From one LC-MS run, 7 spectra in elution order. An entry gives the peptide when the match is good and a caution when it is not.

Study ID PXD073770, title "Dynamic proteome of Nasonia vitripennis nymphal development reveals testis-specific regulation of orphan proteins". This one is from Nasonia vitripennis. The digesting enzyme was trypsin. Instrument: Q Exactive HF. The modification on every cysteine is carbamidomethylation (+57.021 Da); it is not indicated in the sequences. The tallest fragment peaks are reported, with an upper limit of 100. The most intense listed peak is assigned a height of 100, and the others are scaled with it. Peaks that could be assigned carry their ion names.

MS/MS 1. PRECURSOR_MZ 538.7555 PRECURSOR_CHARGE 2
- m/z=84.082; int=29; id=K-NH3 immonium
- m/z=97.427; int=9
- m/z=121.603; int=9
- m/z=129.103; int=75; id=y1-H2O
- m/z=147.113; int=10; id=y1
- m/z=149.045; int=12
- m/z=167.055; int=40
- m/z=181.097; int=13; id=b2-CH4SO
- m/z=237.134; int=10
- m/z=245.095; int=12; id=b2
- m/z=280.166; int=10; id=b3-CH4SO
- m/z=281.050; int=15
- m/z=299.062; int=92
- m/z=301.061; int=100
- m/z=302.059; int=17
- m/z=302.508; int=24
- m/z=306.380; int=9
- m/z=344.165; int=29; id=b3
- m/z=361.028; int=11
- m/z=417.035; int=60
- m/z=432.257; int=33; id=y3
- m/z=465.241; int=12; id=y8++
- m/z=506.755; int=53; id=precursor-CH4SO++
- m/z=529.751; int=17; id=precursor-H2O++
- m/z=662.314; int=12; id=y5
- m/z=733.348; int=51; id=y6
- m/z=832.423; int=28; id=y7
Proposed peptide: M[Oxidation]PVADDERK
Match confidence: high, 99%
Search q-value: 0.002

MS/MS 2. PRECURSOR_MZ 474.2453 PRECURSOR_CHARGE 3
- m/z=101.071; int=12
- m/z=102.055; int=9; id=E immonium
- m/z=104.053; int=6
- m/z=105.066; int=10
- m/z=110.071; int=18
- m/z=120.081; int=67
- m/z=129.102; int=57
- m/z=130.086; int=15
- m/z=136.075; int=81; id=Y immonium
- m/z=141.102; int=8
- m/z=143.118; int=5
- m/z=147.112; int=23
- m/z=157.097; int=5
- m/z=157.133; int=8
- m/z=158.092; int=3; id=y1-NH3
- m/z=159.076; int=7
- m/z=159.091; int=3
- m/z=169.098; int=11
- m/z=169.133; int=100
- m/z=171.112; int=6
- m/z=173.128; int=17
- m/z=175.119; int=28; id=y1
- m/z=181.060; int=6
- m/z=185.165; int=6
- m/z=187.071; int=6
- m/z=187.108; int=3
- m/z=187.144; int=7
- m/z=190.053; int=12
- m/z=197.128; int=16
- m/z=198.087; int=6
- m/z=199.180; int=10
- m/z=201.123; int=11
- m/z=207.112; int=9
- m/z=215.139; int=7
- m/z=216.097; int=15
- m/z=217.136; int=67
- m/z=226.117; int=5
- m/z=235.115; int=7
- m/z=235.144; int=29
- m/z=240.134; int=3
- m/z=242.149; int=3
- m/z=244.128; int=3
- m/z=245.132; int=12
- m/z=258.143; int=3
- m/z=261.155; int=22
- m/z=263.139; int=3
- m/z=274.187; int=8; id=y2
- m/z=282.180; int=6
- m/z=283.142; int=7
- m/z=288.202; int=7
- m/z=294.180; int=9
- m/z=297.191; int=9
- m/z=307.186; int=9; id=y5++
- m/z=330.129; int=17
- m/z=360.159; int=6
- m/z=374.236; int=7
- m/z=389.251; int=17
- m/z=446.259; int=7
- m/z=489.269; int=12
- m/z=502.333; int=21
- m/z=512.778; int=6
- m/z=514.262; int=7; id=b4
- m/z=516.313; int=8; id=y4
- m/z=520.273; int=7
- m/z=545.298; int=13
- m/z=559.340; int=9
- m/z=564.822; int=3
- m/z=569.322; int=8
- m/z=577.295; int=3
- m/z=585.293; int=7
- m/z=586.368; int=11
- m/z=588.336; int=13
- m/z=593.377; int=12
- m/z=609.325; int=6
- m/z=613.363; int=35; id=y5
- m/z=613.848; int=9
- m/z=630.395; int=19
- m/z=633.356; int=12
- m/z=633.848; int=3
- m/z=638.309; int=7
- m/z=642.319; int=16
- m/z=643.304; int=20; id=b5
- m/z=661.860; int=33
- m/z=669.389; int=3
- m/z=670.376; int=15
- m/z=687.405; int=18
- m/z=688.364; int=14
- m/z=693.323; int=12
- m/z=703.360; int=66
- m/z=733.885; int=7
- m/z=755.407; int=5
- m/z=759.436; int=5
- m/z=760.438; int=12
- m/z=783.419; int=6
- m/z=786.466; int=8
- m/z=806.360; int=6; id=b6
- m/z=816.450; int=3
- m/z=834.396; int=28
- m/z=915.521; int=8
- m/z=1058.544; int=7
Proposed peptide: LREDEYPLEVR isolated at M+2
Match confidence: medium, 65%

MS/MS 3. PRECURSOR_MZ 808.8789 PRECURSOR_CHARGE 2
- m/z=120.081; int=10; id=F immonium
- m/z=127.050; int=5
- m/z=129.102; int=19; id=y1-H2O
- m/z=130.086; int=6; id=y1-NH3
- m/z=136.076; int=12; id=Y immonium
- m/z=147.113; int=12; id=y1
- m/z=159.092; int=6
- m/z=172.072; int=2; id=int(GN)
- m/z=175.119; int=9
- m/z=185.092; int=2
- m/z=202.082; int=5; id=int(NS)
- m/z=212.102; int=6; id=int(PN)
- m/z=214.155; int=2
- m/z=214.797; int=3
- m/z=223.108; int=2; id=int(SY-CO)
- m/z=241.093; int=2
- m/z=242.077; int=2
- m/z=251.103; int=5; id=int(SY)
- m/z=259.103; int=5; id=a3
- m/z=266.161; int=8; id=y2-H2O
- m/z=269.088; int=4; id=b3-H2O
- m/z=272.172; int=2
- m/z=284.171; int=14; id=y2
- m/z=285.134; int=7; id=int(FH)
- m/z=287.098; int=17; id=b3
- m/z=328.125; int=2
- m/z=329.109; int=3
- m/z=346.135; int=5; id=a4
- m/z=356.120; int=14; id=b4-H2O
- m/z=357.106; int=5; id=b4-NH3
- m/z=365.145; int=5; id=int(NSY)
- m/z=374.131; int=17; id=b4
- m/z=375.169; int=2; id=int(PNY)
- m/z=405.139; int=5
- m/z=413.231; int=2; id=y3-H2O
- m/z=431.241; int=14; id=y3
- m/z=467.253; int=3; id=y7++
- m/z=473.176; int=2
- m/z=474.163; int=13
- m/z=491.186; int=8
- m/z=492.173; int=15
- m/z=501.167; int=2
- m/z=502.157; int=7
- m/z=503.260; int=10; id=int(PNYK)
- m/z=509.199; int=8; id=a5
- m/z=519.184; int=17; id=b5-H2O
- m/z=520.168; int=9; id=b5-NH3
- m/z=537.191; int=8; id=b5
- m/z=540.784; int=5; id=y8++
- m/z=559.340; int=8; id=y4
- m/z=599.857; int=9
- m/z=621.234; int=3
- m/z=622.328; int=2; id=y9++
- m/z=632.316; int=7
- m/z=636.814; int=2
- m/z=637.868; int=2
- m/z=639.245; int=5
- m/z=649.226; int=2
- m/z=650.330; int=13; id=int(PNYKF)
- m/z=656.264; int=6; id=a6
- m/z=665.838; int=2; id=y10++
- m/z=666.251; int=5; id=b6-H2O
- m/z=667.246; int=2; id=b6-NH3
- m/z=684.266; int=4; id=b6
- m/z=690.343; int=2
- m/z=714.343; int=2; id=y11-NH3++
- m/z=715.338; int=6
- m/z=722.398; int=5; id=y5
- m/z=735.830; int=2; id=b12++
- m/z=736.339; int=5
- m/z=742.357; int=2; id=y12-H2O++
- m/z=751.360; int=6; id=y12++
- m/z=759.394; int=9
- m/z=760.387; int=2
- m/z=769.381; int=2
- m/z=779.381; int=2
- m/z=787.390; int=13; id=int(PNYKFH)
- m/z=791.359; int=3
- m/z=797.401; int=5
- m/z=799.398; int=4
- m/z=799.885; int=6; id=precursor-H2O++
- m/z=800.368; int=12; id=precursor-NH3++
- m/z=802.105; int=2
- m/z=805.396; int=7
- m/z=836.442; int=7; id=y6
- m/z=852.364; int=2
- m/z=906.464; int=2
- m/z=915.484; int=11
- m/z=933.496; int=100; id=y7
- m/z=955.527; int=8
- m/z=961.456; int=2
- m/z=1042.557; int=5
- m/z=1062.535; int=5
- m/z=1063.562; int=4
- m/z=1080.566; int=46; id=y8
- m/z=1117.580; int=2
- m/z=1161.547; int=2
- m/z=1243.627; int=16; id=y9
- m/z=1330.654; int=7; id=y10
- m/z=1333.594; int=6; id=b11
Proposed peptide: N[Deamidated]GNSYFPNYKFHK
Match confidence: fairly high, 85%
Alternative assignments: NGN[Deamidated]SYFPNYKFHK - very low, 10%
The fragments leave the site open.

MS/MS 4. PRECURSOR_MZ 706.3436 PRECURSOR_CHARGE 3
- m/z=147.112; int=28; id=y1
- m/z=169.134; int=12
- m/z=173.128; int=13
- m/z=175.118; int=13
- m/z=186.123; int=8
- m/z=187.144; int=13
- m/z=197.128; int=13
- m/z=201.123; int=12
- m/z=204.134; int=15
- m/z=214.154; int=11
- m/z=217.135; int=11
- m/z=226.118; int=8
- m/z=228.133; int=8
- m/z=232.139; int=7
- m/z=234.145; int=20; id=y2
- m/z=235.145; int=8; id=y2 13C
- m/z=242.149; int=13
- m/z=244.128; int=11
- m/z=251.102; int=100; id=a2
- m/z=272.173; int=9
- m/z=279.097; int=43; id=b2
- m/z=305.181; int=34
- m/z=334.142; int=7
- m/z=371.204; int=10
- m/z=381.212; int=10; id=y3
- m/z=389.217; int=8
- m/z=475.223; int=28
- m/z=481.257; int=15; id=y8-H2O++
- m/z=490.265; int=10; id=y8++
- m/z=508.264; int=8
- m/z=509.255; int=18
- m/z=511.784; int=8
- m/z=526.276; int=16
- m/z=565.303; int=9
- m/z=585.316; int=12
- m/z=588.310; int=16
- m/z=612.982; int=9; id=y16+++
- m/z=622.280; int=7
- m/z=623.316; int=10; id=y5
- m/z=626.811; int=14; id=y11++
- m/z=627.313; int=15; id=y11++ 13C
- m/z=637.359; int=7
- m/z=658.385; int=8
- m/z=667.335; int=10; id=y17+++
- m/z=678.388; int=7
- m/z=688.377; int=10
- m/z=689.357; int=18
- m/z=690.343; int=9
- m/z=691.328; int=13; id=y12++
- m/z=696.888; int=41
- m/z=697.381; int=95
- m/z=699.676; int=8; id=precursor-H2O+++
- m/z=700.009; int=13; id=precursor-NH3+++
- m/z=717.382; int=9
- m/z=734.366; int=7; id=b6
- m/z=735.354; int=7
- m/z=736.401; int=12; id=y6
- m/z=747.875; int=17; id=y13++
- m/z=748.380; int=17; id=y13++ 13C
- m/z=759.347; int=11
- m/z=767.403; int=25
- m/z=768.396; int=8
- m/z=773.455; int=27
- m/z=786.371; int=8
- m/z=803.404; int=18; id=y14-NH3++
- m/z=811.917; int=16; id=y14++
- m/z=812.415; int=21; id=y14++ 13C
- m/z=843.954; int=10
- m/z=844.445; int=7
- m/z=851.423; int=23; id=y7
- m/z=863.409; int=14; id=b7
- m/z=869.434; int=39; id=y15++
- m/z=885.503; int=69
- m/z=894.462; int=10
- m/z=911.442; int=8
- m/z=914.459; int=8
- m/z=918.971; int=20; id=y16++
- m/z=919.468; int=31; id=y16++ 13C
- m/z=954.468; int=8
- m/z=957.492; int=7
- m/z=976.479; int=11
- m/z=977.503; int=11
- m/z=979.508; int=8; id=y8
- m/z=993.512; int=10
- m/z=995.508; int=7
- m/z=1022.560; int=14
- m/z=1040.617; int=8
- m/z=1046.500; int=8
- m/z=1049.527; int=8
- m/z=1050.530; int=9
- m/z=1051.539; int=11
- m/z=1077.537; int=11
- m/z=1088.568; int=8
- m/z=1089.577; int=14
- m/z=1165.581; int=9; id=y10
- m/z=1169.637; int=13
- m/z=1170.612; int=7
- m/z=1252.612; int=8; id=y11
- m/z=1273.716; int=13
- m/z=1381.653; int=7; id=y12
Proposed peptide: DYVDKIESGEKDLNQFSK isolated at M+2
Match confidence: high, 99%
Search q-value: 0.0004

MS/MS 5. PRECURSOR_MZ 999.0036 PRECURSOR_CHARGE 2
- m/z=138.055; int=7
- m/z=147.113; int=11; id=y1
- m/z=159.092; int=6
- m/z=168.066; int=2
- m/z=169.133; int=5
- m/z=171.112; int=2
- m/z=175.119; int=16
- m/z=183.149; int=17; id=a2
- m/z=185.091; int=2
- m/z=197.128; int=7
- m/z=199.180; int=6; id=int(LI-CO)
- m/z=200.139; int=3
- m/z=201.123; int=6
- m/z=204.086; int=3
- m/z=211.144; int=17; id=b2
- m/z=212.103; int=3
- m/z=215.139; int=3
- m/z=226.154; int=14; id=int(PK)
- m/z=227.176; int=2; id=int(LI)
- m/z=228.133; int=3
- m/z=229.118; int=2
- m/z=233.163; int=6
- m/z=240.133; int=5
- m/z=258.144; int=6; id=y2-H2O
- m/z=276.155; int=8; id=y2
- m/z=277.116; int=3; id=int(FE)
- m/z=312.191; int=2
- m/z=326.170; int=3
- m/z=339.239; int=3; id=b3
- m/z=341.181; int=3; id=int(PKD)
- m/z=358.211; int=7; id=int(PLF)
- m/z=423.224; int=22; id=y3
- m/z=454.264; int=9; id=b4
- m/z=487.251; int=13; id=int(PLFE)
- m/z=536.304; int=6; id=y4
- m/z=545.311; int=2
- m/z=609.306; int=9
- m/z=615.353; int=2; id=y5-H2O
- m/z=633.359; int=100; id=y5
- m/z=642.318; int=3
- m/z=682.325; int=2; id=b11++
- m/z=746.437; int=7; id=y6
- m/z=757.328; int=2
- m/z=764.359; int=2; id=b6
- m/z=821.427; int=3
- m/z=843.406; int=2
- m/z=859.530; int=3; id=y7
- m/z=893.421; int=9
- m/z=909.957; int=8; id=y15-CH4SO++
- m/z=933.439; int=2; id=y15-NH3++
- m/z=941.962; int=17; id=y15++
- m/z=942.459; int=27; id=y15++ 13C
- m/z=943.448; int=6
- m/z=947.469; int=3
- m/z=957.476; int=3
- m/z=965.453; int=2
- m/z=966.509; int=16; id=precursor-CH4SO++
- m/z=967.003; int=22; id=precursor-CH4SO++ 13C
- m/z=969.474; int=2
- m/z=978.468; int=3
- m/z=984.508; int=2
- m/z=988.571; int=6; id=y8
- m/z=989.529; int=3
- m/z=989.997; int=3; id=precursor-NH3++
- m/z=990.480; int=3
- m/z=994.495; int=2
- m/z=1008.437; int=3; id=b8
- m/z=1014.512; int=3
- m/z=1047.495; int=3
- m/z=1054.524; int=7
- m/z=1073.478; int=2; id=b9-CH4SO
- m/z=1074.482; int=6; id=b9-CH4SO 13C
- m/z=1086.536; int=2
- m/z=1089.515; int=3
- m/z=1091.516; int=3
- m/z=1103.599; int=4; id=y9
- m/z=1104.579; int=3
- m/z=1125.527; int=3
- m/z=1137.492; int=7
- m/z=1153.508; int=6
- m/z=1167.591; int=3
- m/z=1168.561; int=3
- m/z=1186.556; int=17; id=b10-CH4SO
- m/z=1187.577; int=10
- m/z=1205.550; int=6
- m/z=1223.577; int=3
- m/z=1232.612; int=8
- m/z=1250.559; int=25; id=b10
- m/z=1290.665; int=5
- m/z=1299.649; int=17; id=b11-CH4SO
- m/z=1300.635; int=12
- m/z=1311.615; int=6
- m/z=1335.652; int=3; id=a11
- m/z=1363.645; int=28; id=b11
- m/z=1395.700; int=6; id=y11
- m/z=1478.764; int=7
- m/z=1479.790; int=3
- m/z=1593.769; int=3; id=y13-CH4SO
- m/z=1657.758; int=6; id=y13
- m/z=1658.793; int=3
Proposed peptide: IPKDM[Oxidation]YEDELIPLFEK isolated at M+1
Match confidence: high, 99%
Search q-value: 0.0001

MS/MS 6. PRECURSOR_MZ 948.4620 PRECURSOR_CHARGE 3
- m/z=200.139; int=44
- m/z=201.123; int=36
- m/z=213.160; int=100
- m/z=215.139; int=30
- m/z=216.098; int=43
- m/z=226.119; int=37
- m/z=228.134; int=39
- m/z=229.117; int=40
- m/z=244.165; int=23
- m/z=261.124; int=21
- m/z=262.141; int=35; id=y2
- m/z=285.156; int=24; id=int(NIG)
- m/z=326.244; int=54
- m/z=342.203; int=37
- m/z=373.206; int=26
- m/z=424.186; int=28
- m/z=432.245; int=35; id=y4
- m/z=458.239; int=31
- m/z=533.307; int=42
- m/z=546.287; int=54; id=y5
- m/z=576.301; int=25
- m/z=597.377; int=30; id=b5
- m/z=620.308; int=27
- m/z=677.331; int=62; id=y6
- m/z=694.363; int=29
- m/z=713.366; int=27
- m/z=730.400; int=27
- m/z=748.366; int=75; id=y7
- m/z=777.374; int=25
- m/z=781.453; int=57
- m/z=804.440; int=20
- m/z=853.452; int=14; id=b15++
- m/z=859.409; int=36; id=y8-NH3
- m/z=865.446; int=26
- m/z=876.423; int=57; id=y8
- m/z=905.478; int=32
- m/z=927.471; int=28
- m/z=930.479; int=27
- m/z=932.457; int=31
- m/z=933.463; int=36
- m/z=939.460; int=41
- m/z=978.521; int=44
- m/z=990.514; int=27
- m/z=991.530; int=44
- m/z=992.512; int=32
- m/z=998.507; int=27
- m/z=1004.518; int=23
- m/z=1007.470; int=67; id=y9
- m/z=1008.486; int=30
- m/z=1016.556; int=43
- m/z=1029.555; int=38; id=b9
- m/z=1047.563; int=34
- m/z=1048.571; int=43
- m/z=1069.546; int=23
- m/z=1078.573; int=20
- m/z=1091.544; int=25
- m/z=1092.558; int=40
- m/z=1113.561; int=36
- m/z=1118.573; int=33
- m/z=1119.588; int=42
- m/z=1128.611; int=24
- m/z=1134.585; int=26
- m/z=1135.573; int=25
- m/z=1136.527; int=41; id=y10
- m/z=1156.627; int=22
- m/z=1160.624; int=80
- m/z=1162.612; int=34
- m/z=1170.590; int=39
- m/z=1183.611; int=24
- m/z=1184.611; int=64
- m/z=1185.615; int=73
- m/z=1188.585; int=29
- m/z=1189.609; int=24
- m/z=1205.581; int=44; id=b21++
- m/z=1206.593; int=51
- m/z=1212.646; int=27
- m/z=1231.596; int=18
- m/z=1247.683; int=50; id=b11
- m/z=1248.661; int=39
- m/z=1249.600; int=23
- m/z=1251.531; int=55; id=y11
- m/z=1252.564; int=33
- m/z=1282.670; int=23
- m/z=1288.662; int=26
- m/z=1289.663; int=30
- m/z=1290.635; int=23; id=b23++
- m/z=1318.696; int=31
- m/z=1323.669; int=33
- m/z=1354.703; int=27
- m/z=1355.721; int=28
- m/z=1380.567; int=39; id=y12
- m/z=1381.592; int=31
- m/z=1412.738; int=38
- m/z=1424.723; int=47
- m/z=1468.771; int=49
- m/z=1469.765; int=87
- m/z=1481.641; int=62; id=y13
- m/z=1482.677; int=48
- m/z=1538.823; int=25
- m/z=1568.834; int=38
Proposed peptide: IKQNIGIFDFALTEDEMQAMNGLDK isolated at M+2
Match confidence: fairly high, 95%
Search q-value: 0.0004

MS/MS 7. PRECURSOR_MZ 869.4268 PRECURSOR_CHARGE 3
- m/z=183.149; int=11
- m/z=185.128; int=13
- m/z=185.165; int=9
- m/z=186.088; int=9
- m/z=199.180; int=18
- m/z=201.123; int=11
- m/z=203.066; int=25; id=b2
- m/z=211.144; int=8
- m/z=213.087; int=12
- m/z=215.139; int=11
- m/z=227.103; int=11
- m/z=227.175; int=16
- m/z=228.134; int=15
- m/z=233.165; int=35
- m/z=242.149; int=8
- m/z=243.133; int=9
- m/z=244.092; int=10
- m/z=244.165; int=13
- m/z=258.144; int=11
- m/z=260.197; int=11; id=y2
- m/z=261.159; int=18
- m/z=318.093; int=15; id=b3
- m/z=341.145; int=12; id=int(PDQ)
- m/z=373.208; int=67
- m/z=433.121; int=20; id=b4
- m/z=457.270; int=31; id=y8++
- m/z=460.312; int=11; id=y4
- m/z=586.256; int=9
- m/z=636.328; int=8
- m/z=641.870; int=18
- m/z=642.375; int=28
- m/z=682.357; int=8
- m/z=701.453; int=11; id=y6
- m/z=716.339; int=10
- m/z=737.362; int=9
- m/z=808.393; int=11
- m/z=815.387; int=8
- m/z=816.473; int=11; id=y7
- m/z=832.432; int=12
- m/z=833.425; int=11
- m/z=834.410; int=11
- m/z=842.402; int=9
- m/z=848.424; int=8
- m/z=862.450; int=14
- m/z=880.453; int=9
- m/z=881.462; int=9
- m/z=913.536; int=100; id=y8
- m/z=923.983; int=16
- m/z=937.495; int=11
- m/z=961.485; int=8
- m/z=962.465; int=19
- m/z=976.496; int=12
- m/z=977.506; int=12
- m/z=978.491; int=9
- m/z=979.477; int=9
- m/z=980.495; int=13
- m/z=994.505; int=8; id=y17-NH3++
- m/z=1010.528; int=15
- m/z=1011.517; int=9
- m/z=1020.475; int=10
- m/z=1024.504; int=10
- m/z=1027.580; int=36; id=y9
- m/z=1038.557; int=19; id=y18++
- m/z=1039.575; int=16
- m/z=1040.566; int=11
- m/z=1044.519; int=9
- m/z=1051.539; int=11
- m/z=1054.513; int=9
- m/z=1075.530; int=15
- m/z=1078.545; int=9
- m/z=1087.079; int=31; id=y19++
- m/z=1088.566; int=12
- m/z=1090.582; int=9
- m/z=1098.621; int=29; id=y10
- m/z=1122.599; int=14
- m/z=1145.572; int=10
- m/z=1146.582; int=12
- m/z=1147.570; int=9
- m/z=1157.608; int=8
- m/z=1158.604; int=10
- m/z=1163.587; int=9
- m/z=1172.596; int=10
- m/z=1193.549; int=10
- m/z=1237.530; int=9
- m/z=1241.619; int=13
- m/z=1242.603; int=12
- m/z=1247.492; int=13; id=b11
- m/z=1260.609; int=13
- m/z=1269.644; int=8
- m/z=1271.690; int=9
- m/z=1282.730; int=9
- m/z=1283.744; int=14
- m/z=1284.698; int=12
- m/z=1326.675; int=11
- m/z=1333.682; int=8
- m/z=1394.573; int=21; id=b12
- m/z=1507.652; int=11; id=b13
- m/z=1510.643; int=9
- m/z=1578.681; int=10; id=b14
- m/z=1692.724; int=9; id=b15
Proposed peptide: SDDDPAMIRDMFLANPDQLSLLK isolated at M+1
Match confidence: high, 99%
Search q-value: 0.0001